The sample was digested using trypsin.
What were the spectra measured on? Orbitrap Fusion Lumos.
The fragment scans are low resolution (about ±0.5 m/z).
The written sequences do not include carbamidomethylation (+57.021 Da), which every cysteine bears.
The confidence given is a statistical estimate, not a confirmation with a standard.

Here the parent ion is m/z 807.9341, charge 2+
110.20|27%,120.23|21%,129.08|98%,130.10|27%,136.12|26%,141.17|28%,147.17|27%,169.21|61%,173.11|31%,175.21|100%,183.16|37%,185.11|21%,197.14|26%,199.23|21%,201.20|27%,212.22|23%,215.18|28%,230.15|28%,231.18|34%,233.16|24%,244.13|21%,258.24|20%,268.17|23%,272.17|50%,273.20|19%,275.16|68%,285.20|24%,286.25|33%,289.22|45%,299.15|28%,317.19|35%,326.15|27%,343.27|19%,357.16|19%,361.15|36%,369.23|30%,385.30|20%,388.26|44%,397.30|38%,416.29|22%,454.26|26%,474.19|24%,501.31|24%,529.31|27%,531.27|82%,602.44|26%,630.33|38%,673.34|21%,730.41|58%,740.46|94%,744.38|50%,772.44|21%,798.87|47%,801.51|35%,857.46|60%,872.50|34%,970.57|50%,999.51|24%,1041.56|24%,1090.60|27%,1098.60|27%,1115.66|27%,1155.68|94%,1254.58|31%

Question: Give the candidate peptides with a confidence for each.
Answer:
1. KTMVGQLLNVGPSDR (secure)

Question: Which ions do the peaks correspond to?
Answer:
175.21  y1
212.22  b2-H2O
230.15  b2
343.27  b3-H2O
361.15  b3
474.19  y4
531.27  y5
630.33  y6
740.46  b7-H2O
744.38  y7
798.87  parent-H2O++
857.46  y8
970.57  y9
1098.60  y10
1155.68  y11
1254.58  y12

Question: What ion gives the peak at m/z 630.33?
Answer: m/z 630.33: y6, the last 6 residues (VGPSDR), charge 1+.

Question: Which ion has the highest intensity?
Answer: m/z 175.21 is identified as y1, representing the last residue (R), charge 1+.

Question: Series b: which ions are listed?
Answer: b2 and b3.

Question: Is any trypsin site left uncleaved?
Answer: Yes, 1; the enzyme did not cut after K1.